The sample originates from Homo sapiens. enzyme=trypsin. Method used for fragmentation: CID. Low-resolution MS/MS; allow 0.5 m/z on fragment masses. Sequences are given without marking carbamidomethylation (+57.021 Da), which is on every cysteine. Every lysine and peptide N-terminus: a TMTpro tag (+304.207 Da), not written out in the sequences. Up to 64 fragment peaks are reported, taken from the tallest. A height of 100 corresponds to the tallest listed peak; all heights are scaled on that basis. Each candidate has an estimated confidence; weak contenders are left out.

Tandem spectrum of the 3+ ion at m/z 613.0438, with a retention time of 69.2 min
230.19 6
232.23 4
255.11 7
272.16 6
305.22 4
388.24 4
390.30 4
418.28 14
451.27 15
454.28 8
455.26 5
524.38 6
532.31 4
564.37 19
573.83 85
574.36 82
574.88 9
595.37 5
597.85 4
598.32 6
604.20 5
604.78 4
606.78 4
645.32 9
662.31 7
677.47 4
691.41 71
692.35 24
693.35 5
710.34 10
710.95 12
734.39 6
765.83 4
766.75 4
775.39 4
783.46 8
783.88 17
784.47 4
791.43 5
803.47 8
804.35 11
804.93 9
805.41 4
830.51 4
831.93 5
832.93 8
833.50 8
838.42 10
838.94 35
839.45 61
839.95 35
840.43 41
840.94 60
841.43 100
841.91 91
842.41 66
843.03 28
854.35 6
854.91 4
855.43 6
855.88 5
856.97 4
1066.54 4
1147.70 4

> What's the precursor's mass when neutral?
1836.110 Da. Working: subtract the proton mass 1.00728 from the m/z, then multiply by 3.

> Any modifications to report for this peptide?
No, none to report.

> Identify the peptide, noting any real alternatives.
LSADVKPFVPR
Estimated confidence: very high, 98%

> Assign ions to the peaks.
255.11 (y2-NH3), 272.16 (y2), 390.30 (a1), 418.28 (b1), 524.38 (y6++), 573.83 (y7++), 691.41 (b4), 692.35 (b4 M+1), 710.34 (y10++), 783.88 (b9++), 831.93 (b10++)